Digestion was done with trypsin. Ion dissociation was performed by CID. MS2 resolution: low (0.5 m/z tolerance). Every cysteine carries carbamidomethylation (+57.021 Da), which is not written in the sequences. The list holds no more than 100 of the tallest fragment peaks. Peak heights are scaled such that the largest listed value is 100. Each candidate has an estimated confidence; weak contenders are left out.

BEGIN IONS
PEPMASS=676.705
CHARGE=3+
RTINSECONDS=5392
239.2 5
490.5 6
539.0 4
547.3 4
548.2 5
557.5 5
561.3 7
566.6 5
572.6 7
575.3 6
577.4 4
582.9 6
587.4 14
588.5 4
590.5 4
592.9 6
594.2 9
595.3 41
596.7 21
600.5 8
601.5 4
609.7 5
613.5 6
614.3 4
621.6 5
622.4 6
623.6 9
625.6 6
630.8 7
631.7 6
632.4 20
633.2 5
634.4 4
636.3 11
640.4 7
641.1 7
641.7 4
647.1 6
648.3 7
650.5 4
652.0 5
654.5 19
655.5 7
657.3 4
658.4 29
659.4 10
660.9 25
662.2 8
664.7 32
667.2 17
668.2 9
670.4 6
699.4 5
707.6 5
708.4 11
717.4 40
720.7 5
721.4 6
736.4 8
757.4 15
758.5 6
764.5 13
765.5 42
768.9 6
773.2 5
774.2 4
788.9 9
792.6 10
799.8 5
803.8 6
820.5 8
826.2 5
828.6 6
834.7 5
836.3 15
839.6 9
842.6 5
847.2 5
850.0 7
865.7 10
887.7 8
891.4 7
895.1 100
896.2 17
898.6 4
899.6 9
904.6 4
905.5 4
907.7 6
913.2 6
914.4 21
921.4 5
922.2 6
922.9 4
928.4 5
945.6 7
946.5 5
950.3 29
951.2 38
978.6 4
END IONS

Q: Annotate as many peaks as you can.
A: {"595.3": "y5", "708.4": "y6", "765.5": "y7", "836.3": "y8", "978.6": "y10", "899.6": "y17^2+", "670.4": "b6", "921.4": "b8", "596.7": "b11^2+", "632.4": "b12^2+", "660.9": "b13^2+", "717.4": "b14^2+", "623.6": "b12-18^2+"}

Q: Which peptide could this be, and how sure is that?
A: MVNVILDK(+8)EAAAGLPEDVK(+8) (99%)

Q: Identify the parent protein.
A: Uncharacterized protein (NWMN_1746, A0A0H3KHB9), residues 173 to 191.